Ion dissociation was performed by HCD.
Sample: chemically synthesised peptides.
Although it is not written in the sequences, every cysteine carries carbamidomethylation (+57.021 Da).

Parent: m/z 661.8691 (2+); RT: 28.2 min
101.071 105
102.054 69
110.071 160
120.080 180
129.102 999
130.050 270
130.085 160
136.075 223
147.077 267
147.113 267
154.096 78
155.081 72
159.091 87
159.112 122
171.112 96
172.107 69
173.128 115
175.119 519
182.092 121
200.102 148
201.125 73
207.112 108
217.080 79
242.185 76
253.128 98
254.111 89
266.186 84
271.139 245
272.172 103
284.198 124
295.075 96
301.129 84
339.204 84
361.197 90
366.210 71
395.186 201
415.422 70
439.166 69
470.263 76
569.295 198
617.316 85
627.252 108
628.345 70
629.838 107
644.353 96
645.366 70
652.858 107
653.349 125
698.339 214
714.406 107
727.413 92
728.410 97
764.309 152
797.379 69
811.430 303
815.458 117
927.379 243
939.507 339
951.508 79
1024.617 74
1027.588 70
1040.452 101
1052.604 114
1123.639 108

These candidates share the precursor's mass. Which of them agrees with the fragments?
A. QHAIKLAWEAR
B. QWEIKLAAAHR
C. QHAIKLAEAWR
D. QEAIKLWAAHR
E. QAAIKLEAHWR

Choose E, QAAIKLEAHWR. For the b and y ions, the match counts are 1 for A, 1 for B, 2 for C, 1 for D and 11 for E.

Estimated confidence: very strong, 99%
Matched peaks:
a1 101.071
imm. E 102.054
imm. H 110.071
imm. W 159.091
a2 172.107
y1 175.119
b2-H2O 182.092
b2 200.102
b3-H2O 253.128
b3-NH3 254.111
b3 271.139
y2 361.197
b4-H2O 366.210
internal AHW 395.186
y7^2+ 470.263
y4 569.295
precursor-H2O^2+ 652.858
precursor-NH3^2+ 653.349
y5 698.339
y6 811.430
y7 939.507
y8 1052.604
y9 1123.639